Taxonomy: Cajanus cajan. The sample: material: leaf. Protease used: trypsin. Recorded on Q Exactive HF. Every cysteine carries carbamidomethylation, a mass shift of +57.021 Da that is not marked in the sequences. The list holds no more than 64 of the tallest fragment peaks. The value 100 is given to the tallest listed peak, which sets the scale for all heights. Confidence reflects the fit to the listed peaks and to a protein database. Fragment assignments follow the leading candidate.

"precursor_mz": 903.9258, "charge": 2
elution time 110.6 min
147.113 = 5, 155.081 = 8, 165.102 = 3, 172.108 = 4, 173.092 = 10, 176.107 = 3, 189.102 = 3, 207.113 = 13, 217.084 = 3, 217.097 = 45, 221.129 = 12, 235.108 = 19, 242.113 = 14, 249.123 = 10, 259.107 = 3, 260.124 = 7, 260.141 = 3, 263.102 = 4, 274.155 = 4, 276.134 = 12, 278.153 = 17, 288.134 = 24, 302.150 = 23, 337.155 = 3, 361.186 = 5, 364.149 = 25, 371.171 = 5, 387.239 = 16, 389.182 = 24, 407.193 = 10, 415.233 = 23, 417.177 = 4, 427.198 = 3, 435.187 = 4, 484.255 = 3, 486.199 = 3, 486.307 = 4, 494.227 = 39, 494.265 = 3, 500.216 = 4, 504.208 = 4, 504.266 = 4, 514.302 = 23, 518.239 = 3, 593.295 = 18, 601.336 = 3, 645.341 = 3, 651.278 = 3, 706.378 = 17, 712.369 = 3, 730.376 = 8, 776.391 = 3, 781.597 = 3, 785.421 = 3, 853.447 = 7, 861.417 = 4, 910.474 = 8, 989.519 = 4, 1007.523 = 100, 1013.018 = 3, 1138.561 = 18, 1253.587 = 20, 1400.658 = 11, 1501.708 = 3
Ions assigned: 147.11 y1 +K, 278.15 y2 +M, 494.23 y4 +SE, 593.30 y5 +V, 706.38 y6 +L, 853.45 y7 +F, 910.47 y8 +G, 1007.52 y9 +P, 504.27 y9^2, 1138.56 y10 +M, 1253.59 y11 +D, 1501.71 y13 +TF, 235.11 b2 +FS, 407.19 b4 +AT, 1400.66 b13, 260.14 y2-H2O, 989.52 y9-H2O, 217.10 b2-H2O, 288.13 b3-H2O, 389.18 b4-H2O, 651.28 b6-H2O, 207.11 a2, 155.08 PG internal, 173.09 AT internal, 217.08 SE internal, 221.13 TF-CO internal, 242.11 SAT-H2O internal, 249.12 TF internal, 260.12 SAT internal, 263.10 FD internal, 302.15 PGF internal, 364.15 TFD internal, 415.23 PGFL internal, 435.19 ATFD internal, 514.30 PGFLV internal, 601.34 PGFLVS internal
Best match: FSATFDMPGFLVSEMK - 99%
Chemical formula: C83H123N17O24S2
Cleavages seen: 14 of 15
Taxon: Cajanus cajan